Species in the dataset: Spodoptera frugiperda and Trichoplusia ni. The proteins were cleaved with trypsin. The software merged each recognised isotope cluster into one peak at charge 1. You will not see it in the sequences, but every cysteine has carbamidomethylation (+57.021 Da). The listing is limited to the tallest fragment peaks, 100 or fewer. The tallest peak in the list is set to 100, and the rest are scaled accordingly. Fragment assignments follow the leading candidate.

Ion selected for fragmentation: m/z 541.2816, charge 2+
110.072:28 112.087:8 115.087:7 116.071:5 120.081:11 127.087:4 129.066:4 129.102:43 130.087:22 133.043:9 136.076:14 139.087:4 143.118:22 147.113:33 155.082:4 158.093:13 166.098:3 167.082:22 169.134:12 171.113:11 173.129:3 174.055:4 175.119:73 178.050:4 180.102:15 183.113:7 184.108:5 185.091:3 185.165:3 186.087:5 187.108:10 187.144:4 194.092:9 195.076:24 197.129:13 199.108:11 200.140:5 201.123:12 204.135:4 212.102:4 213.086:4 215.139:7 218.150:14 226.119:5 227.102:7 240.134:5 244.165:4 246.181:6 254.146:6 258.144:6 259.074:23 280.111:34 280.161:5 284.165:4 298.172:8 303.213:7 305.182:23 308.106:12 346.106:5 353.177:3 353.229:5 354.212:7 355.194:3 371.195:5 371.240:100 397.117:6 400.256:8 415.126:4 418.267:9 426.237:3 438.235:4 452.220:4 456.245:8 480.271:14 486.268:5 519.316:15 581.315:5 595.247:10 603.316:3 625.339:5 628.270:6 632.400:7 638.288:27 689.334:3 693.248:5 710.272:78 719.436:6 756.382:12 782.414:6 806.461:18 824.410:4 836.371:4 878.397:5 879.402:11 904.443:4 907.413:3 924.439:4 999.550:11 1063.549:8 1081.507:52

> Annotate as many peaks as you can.
147.113	y1 +K
218.150	y2 +A
305.182	y3 +S
418.267	y4 +L
519.316	y5 +T
632.400	y6 +L
719.436	y7 +S
806.461	y8 +S
129.102	y1-H2O
130.087	y1-NH3
200.140	y2-H2O
201.123	y2-NH3
400.256	y4-H2O
212.102	b2-CH4SO
259.074	b2-NH3
346.106	b3-NH3

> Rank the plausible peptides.
QM(ox)SSLTLSAK (prob. 99%)

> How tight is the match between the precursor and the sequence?
With a calculated m/z of 541.2815, the error comes to +0.1 ppm.

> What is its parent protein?
Maternal protein exuperantia (LOC118269149, A0A9R0DWZ9, Spodoptera frugiperda), residues 320 to 329; number of other genes with the same peptide: 1.

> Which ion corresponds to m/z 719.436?
m/z 719.436 is y7: the last 7 residues (SLTLSAK), charge 1+.